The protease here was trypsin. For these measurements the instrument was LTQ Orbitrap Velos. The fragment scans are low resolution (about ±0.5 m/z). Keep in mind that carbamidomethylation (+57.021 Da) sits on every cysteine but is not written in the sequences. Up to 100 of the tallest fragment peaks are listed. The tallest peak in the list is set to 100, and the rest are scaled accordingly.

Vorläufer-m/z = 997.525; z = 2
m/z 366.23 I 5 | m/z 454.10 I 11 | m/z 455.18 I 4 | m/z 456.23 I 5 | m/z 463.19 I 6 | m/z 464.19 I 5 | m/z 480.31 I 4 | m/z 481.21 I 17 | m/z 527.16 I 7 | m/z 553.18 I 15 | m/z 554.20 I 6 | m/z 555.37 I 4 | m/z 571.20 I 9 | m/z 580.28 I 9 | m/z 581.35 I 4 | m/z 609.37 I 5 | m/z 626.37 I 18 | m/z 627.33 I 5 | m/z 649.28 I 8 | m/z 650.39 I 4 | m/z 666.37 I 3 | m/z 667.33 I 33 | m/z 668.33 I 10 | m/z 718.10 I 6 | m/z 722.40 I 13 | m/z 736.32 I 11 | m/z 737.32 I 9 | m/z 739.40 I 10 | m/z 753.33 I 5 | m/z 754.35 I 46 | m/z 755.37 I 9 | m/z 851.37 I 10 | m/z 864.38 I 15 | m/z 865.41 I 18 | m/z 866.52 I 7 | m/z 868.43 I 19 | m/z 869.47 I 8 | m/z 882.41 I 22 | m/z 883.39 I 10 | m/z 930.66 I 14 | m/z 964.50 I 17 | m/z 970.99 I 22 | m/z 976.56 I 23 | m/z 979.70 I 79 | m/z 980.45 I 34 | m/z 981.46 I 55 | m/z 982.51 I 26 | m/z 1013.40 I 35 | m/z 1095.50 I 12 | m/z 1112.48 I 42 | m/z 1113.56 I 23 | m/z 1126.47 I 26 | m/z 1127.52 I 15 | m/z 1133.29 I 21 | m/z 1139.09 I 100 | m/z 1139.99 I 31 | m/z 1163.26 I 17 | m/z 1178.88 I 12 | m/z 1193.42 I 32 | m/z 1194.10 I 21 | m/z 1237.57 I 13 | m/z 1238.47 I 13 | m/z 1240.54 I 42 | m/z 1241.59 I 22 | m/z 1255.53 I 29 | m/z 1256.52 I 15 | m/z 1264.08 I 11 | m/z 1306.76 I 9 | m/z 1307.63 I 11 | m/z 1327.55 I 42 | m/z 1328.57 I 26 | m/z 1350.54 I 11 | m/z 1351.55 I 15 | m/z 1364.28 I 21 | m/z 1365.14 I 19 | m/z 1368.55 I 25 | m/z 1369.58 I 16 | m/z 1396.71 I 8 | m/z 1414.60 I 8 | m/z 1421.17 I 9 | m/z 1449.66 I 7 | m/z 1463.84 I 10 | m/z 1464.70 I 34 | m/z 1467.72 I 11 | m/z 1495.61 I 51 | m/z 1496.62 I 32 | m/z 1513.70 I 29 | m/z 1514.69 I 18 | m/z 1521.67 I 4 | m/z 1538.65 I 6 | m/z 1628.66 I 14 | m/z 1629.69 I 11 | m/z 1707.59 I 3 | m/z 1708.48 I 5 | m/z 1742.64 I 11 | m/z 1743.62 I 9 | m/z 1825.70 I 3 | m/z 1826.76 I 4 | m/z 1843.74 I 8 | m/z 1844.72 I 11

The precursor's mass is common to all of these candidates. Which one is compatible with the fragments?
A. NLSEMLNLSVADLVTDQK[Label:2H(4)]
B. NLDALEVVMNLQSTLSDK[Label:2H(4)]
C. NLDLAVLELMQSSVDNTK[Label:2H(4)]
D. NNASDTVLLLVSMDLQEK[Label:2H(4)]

Selected: C, NLDLAVLELMQSSVDNTK[Label:2H(4)].

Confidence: 99%
Explained peaks: 366.23 [y3], 481.21 [y4], 580.28 [y5], 667.33 [y6], 754.35 [y7], 882.41 [y8], 1013.40 [y9], 1126.47 [y10], 1255.53 [y11], 1368.55 [y12], 1467.72 [y13], 1538.65 [y14], 456.23 [b4], 527.16 [b5], 626.37 [b6], 739.40 [b7], 868.43 [b8], 981.46 [b9], 1112.48 [b10], 1240.54 [b11], 1327.55 [b12], 1414.60 [b13], 1513.70 [b14], 1628.66 [b15], 1742.64 [b16], 1843.74 [b17], 463.19 [y4-H2O], 649.28 [y6-H2O], 736.32 [y7-H2O], 864.38 [y8-H2O], 865.41 [y8-NH3], 1351.55 [y12-NH3], 1449.66 [y13-H2O], 1521.67 [y14-NH3], 609.37 [b6-NH3], 722.40 [b7-NH3], 851.37 [b8-NH3], 964.50 [b9-NH3], 1095.50 [b10-NH3], 1396.71 [b13-H2O], 1495.61 [b14-H2O], 1825.70 [b17-H2O], 1826.76 [b17-NH3], 581.35 [y5 iso1], 627.33 [b6 iso1], 650.39 [y6-H2O iso1], 668.33 [y6 iso1], 755.37 [y7 iso1], 866.52 [y8-NH3 iso1], 869.47 [b8 iso1], 883.39 [y8 iso1], 982.51 [b9 iso1], 1113.56 [b10 iso1], 1127.52 [y10 iso1], 1241.59 [b11 iso1], 1256.52 [y11 iso1], 1328.57 [b12 iso1], 1369.58 [y12 iso1], 1496.62 [b14-H2O iso1], 1514.69 [b14 iso1], 1629.69 [b15 iso1], 1743.62 [b16 iso1], 1844.72 [b17 iso1]